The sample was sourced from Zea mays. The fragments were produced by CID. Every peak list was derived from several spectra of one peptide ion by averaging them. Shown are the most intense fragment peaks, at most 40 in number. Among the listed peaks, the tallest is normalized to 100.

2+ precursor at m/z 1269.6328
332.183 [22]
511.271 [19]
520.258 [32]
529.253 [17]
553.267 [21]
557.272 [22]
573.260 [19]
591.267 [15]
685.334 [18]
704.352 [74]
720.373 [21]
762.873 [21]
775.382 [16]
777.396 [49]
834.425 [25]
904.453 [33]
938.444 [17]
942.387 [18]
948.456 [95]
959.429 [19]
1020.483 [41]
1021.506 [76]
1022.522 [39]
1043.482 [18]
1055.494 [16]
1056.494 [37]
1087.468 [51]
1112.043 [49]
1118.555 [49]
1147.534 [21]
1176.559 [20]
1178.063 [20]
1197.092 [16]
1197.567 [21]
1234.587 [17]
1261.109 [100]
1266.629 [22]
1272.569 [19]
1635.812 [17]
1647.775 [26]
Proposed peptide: SVEIAGFAQNQQFGLGGNSLTSGQK
Posterior probability: 99%
Lower-ranked matches: none
Mods: none | Calculated mass: 2537.2510 Da | Cleavages seen: 14 of 24
Annotated peaks:
mz,ion
1261.109,parent-NH3++
948.456,y10+
704.352,b7+
1112.043,y22++
1118.555,y12+
520.258,y5+
1647.775,b16+
834.425,y8+
557.272,b6+
332.183,y3+
720.373,y7+
1176.559,y23++
1635.812,y16+
1055.494,y21++
775.382,b8+